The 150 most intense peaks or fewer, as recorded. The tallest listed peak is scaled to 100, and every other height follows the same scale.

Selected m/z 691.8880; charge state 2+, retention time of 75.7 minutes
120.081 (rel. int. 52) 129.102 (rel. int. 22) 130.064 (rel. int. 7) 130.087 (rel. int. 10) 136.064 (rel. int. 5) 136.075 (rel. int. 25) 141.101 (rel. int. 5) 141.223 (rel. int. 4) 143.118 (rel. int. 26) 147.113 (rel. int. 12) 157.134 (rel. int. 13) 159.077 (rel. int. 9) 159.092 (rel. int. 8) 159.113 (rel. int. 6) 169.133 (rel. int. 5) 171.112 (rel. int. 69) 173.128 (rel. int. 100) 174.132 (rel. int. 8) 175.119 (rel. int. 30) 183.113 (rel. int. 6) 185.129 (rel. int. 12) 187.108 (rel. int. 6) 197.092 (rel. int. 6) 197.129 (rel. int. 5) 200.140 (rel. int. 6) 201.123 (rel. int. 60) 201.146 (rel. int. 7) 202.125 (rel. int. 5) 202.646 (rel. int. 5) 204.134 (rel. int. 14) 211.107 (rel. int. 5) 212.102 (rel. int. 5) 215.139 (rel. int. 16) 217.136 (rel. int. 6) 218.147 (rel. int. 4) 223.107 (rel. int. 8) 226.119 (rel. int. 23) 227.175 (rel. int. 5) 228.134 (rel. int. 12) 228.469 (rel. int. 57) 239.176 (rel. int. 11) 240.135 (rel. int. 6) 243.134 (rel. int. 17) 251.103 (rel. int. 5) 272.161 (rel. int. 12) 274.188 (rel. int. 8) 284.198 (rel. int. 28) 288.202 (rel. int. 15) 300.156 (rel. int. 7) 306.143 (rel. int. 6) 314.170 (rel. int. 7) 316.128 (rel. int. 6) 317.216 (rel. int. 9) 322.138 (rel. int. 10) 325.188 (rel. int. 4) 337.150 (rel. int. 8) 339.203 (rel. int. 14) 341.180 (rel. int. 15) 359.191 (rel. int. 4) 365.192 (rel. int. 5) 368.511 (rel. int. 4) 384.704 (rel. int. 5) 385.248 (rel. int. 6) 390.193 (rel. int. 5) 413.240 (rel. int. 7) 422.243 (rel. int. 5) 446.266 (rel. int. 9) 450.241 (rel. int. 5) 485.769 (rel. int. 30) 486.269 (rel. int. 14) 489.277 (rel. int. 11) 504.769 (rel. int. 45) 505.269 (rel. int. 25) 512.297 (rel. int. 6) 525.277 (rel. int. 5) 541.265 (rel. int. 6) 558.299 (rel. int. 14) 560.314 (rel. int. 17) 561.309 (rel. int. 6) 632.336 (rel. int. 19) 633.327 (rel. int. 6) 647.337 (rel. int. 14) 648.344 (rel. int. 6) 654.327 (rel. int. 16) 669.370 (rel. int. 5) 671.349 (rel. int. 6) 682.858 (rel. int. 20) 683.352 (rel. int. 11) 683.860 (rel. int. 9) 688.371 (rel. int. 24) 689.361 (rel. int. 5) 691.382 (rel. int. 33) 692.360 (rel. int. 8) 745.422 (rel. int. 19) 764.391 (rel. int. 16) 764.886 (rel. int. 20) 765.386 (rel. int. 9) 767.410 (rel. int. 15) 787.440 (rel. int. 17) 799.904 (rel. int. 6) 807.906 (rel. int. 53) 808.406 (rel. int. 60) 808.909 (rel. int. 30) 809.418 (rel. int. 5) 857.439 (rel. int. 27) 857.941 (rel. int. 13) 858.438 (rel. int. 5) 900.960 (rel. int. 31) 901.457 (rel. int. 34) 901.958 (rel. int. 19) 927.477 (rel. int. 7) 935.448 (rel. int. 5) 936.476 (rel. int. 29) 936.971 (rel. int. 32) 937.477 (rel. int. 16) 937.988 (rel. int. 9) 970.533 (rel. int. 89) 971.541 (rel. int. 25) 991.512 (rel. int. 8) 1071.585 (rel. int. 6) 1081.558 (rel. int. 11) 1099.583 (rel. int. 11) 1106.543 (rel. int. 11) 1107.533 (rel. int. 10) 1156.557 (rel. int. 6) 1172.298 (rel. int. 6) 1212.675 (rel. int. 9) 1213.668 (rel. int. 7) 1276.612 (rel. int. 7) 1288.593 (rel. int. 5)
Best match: VALEPQLWELGK
Posterior probability: 0.99
Could also be: nothing close
Theoretical neutral mass: 1381.7606 Da
Precursor mass error: +0.6 ppm
Intensity explained: 26%
Cleavages seen: 9 of 11
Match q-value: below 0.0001
From protein: Lysophospholipid acyltransferase LPCAT4 (LPCAT4, Q643R3)
Protein positions: 320-331
Taxon: Homo sapiens
Matched peaks: 147.113 = y1+, 204.134 = y2+, 317.216 = y3+, 446.266 = y4+, 632.336 = y5+, 745.422 = y6+, 970.533 = y8+, 485.769 = y8++, 1099.583 = y9+, 1212.675 = y10+, 171.112 = b2+, 284.198 = b3+, 413.240 = b4+, 129.102 = y1-H2O+, 130.087 = y1-NH3+, 187.108 = y2-NH3+, 1081.558 = y9-H2O+, 143.118 = a2+, 385.248 = a4+, 300.156 = internal ELG, 314.170 = internal ALE, 339.203 = internal PQL, 654.327 = internal PQLWE, 767.410 = internal PQLWEL, 159.092 = immonium W, 486.269 = y8++ M+1, 971.541 = y8+ M+1, 1213.668 = y10+ M+1

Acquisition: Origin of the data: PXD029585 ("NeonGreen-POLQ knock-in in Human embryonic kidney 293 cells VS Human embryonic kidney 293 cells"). The sample was sourced from Homo sapiens. The sample: strain: HEK-293T; material: nuclear extract; extract: mNeonGreen-Trap immunoprecipitation. Protease used: trypsin. The instrument was Orbitrap Exploris 480, and the fragmentation method was HCD.